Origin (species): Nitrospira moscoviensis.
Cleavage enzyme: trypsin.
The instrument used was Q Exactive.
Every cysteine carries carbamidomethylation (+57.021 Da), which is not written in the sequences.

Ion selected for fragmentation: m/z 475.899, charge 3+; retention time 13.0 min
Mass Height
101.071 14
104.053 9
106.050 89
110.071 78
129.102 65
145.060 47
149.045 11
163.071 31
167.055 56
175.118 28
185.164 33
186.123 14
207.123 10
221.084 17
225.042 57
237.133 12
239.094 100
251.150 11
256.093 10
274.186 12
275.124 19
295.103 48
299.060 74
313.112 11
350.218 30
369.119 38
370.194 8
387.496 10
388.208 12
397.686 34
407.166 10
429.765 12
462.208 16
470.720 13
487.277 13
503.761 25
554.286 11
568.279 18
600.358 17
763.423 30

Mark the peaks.
106.050 y1 +S, 163.071 y2 +G, 350.218 b3 +LVH, 487.277 b4 +H, 600.358 b5 +L, 503.761 b9^2, 568.279 b10^2 +E, 145.060 y2-H2O, 185.164 a2, 388.208 int(HHL), 407.166 int(PHGD), 101.071 immonium Q, 110.071 immonium H

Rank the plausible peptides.
LVHHLPHGDEQGS, firm

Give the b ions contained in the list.
b3, b4, b5, b9 and b10.

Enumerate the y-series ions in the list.
y1 and y2.

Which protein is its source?
1-deoxy-D-xylulose-5-phosphate synthase (dxs, A0A0K2G973), residues 636 to 648.